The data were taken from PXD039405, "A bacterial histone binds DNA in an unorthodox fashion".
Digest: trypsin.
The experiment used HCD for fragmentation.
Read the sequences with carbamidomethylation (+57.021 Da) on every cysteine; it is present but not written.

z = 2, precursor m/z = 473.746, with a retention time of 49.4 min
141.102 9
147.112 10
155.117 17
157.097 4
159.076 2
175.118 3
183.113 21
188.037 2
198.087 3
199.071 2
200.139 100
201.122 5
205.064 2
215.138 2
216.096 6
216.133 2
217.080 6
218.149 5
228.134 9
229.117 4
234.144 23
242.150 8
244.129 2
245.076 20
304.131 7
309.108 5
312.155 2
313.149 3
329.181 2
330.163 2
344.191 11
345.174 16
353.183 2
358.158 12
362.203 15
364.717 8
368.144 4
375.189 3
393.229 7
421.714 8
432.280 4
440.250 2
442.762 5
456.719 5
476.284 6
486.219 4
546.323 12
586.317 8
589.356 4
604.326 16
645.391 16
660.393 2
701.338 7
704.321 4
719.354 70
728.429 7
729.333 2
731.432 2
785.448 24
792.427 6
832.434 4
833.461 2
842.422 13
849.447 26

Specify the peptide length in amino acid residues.
It contains 8 residues.

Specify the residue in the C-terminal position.
Lysine, written K.

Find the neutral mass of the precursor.
Neutral mass: 945.477 Da; formula: (m/z − 1.00728) × 2.

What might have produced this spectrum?
NIDELQSK [99%]

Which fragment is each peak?
| m/z | ion |
|---|---|
| 147.11 | y1 |
| 198.09 | internal QS-18 |
| 200.14 | a2 |
| 201.12 | internal ID-28 |
| 216.10 | internal QS |
| 216.13 | y2-18 |
| 217.08 | internal DE-28 |
| 228.13 | b2 |
| 229.12 | internal ID |
| 234.14 | y2 |
| 242.15 | internal LQ |
| 245.08 | internal DE |
| 329.18 | internal LQS |
| 344.19 | y3-18 |
| 345.17 | y3-17 |
| 358.16 | internal IDE |
| 362.20 | y3 |
| 486.22 | internal DELQ |
| 586.32 | y5-18 |
| 604.33 | y5 |
| 701.34 | y6-18 |
| 719.35 | y6 |
| 832.43 | y7 |

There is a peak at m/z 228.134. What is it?
m/z 228.134 corresponds to b2, i.e. the first 2 residues (NI), charge 1+.